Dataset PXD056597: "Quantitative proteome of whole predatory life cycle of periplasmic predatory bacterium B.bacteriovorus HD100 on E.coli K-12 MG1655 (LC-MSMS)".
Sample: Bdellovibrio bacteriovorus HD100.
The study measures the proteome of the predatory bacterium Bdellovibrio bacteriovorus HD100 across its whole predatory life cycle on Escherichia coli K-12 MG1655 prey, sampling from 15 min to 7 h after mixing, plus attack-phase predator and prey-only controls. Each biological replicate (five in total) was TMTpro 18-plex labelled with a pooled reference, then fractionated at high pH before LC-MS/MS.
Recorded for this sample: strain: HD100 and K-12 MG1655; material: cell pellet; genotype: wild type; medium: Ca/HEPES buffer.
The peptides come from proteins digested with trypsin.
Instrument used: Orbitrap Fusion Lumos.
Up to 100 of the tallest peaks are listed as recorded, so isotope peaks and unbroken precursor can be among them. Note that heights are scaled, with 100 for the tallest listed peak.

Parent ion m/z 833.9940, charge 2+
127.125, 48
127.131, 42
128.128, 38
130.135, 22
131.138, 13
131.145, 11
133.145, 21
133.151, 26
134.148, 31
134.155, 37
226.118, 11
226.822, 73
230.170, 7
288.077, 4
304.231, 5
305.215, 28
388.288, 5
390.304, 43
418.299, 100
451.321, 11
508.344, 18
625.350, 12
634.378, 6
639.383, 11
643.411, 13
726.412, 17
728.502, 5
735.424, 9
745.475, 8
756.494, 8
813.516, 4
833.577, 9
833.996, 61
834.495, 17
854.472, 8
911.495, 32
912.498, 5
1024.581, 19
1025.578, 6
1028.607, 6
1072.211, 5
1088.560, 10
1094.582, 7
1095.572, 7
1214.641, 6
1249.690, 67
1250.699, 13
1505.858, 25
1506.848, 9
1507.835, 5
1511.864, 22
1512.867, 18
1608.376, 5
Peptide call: [TMTpro]-LPQLGQSMGK[TMTpro]
ID confidence: 0.99
Close rivals: none
PTMs: a TMTpro tag on the N-terminus and a TMTpro tag on K10 | Explained intensity: 77% | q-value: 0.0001 | Species: Bdellovibrio bacteriovorus | Neutral mass: 1665.973 Da
Explained peaks: reporter (127.125); reporter (127.131); reporter (128.128); reporter (130.135); reporter (131.138); reporter (131.145); reporter (133.145); reporter (133.151); reporter (134.148); reporter (134.155); PQ internal (226.118); whole tag (305.215); a1 (390.304); b1 (418.299); y1 (451.321); y2 (508.344); y9(2+) (625.350); y3 (639.383); b3 (643.411); y4 (726.412); a4 (728.502); b4 (756.494); b5 (813.516); precursor(2+) (833.996); precursor(2+) iso1 (834.495); y5 (854.472); y6 (911.495); y6 iso1 (912.498); y7 (1024.581); y7 iso1 (1025.578); b7 (1028.607); y9 (1249.690); y9 iso1 (1250.699)